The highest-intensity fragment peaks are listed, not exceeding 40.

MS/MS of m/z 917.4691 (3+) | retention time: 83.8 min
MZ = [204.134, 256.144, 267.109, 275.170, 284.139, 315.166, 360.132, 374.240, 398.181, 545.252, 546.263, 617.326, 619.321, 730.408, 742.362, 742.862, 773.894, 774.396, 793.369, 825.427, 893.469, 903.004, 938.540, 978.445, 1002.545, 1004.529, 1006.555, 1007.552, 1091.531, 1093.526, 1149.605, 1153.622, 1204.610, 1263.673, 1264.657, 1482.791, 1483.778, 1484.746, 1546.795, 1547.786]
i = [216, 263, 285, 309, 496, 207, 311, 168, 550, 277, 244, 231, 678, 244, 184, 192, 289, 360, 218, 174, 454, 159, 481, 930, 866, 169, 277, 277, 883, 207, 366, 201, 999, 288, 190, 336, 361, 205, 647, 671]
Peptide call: HEPVGVC[Propionamide]GQIIPWNFPLLM[Oxidation]QAWK, strong, 90%
Theoretical neutral mass: 2749.3873 Da; Error: -0.7 ppm; Source protein: Aldehyde dehydrogenase, mitochondrial (ALDH2, P20000); Residues: 176-198; Organism: Bos taurus
Peak assignments: {"y8": 1002.545, "y9": 1149.605, "y10": 1263.673, "y12": 1546.795, "y12^2": 773.894, "b2": 267.109, "b6": 619.321, "b7": 793.369, "b9": 978.445, "b10": 1091.531, "b10^2": 546.263, "b11": 1204.610, "y8-64": 938.540, "y12-64": 1482.791, "int PW-28": 256.144, "int PW": 284.139, "int C[Propionamide]GQ": 360.132, "int PWN": 398.181, "int PWNF": 545.252, "y12^2 M+1": 774.396, "y12 M+1": 1547.786}
Probably co-isolated: VTNVGDGTTHSTALELFLYLNEVAGK (3+, m/z 917.14): y2 204.134, y3 275.170, b3 315.166, y4 374.240, y6 617.326, y7 730.408, y8 893.469, y9 1006.555, y10 1153.622

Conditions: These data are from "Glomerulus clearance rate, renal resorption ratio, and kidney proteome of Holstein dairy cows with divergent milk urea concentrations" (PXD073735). Material from Bos taurus was analysed. Recorded for this sample: strain: German Holstein; material: kidney cortex and medulla; medium: total mixed ration, 15% crude protein. Digestion enzyme: trypsin. Note that the instrument was Q Exactive HF.